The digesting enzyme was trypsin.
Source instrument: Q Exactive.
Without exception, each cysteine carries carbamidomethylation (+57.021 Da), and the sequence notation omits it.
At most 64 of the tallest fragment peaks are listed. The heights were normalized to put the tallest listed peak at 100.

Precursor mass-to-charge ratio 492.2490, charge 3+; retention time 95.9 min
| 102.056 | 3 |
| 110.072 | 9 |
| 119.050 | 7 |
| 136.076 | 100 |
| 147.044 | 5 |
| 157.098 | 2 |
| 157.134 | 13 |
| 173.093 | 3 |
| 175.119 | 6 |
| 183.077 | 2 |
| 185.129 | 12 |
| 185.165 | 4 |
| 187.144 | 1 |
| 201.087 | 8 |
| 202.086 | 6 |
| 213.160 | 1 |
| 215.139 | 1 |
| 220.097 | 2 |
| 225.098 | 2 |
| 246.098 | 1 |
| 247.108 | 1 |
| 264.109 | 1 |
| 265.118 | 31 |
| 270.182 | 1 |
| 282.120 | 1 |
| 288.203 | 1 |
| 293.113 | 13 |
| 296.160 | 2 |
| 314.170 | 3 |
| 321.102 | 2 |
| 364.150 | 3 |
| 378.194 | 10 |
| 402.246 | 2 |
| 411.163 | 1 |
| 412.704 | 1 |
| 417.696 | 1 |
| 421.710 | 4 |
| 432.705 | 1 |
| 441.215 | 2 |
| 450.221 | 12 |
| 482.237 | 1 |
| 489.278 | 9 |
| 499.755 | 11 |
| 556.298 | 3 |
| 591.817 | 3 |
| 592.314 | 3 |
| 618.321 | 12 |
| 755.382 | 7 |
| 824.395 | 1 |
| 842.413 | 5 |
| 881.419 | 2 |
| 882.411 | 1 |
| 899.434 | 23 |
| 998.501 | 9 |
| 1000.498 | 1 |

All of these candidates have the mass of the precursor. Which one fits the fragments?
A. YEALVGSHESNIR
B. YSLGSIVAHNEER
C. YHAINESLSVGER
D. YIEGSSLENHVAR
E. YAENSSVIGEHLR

A (YEALVGSHESNIR). Ion matches (b and y): 17 for A, 1 for B, 1 for C, 1 for D and 4 for E.

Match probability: 99%
Peak assignments:
102.056: imm. E
110.072: imm. H
136.076: imm. Y
157.098: internal VG
157.134: internal AL-28
173.093: internal EA-28
175.119: y1
183.077: internal EA-18
185.129: internal AL
185.165: internal LV-28
201.087: internal EA
213.160: internal LV
225.098: internal SH
264.109: internal GSH-18
265.118: a2
270.182: internal LVG
282.120: internal GSH
288.203: y2
293.113: b2
296.160: internal EAL-18
314.170: internal EAL
364.150: b3
378.194: y6^2
402.246: y3
411.163: internal GSHE
412.704: y7-18^2
421.710: y7^2
441.215: y8-18^2
450.221: y8^2
489.278: y4
499.755: y9^2
556.298: y10^2
591.817: y11^2
592.314: y11^2+i
618.321: y5
755.382: y6
824.395: y7-18
842.413: y7
881.419: y8-18
882.411: y8-17
899.434: y8
998.501: y9